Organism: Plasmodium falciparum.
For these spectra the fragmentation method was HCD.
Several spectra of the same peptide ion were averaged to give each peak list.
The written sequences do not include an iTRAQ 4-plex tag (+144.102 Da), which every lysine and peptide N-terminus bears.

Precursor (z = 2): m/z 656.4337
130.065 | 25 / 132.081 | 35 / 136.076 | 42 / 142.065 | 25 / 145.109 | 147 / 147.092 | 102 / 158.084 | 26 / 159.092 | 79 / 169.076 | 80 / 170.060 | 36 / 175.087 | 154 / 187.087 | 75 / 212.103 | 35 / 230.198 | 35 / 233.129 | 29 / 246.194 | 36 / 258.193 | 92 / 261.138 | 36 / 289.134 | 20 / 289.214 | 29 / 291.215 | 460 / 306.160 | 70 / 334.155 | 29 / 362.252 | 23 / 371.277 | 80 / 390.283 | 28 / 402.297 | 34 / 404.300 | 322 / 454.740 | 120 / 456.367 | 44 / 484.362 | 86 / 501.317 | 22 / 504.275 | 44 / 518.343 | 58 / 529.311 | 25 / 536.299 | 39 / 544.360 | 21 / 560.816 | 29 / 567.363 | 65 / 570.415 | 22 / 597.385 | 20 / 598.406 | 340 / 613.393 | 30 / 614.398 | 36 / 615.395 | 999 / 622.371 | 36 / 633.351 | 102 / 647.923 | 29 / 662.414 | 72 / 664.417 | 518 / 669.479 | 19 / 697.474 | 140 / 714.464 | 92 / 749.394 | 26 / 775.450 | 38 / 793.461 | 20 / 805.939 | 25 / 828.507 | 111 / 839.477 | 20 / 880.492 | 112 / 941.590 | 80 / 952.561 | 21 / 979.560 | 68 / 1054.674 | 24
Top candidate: LIINVPNIK
Certainty: high, 99%
Modified residues: only the fixed ones; Formula: C56[13C]6H110N14[15N]2O14; Monoisotopic mass: 1310.8529 Da; Share of listed intensity explained: 57%; Bonds covered: 8 of 8
Fragment matches:
| m/z | ion |
|---|---|
| 145.11 | cleaved tag |
| 212.10 | int PN |
| 230.20 | a1 |
| 258.19 | b1 |
| 291.22 | y1 |
| 371.28 | b2 |
| 404.30 | y2 |
| 456.37 | a3 |
| 484.36 | b3 |
| 501.32 | y3-NH3 |
| 518.34 | y3 |
| 570.42 | a4 |
| 597.39 | y4-H2O |
| 598.41 | b4 |
| 615.40 | y4 |
| 647.92 | prec-NH3^2+ |
| 669.48 | a5 |
| 697.47 | b5 |
| 714.46 | y5 |
| 828.51 | y6 |
| 941.59 | y7 |
| 1054.67 | y8 |